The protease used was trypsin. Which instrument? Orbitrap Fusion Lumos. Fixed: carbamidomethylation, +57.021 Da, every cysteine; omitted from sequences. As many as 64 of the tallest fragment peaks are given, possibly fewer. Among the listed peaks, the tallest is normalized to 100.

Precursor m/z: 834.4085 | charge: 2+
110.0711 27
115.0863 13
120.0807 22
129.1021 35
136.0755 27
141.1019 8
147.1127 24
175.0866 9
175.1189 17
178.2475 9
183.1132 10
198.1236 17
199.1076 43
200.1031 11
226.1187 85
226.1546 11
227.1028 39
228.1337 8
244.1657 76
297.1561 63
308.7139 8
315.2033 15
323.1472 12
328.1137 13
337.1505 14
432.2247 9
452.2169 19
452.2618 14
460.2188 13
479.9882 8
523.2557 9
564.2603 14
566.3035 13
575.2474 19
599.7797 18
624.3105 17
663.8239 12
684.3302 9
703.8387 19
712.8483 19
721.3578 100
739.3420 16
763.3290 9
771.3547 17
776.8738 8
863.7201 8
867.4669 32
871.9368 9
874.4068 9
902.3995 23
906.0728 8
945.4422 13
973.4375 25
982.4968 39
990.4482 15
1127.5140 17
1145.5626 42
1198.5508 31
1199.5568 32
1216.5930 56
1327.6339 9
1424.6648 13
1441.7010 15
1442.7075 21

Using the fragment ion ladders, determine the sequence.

Precursor at m/z 834.4085 and 2+, hence neutral mass 1666.802 Da.

y-ion series, C-terminus onward, starting at 19.018 (water plus a proton):
y1 147.1127: +128.0949 = K
y2 244.1657: +97.0530 = P
y3 315.2033: +71.0376 = A
y4 452.2618: +137.0585 = H
y5 566.3035: +114.0417 = N
y 867.4669: +301.1634 = an unread stretch
y 982.4968: +115.0299 = D
y 1145.5626: +163.0658 = Y
y 1216.5930: +71.0304 = A
y 1441.7010: +225.1080 = possibly P + Q
From the final y ion to the full peptide (MH+): 226.11 = possibly E + P

Here is the b series, read from the N-terminus and starting from a proton (1.007):
b2 227.1028: +226.0955 = possibly E + P
b4 452.2169: +225.1141 = possibly P + Q
b5 523.2557: +71.0388 = A
b 902.3995: +379.1438 = an unread stretch
b 1424.6648: +522.2653 = an unread stretch
Delta mass, final b ion to full peptide (MH+ minus water): 225.13 = possibly K + P

The complement of y 867.4669 lies 101.05 from b 902.3995: T
The complement of y 566.3035 lies 200.11 from b 902.3995: possibly L/I + S, or T + V

So far the sequence reads <gap 226.0955><gap 225.1141>AYDT<gap 200.11>NHAPK, with masses in place of the unread parts.

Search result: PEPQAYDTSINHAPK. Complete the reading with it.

The gap of 226.0955 is PE, calculated 226.095.
The gap of 225.1141 is PQ, calculated 225.111.
The gap of 200.11 is SI, calculated 200.116.
The peptide's calculated mass is 1666.795 Da.

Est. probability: 99%
Explained peaks: [(721.3578, "y13^2+"), (226.1187, "internal PQ"), (244.1657, "y2"), (297.1561, "internal PQA"), (1216.5930, "y11"), (199.1076, "a2"), (1145.5626, "y10"), (227.1028, "b2"), (982.4968, "y9"), (129.1021, "y1-H2O"), (1199.5568, "y11-NH3"), (867.4669, "y8"), (1198.5508, "b11-H2O"), (110.0711, "H immonium"), (136.0755, "Y immonium"), (147.1127, "y1"), (902.3995, "b8"), (1442.7075, "y13 isotope"), (452.2169, "b4"), (712.8483, "y13-NH3^2+"), (575.2474, "internal PQAYD"), (198.1236, "internal PQ-CO"), (315.2033, "y3"), (1441.7010, "y13"), (452.2618, "y4"), (460.2188, "internal PQAY"), (566.3035, "y5"), (1424.6648, "b13"), (323.1472, "internal NHA"), (663.8239, "y12-H2O^2+"), (200.1031, "internal QA"), (226.1546, "y2-H2O"), (1327.6339, "y12-NH3"), (523.2557, "b5"), (776.8738, "y14-H2O^2+"), (228.1337, "internal IN")]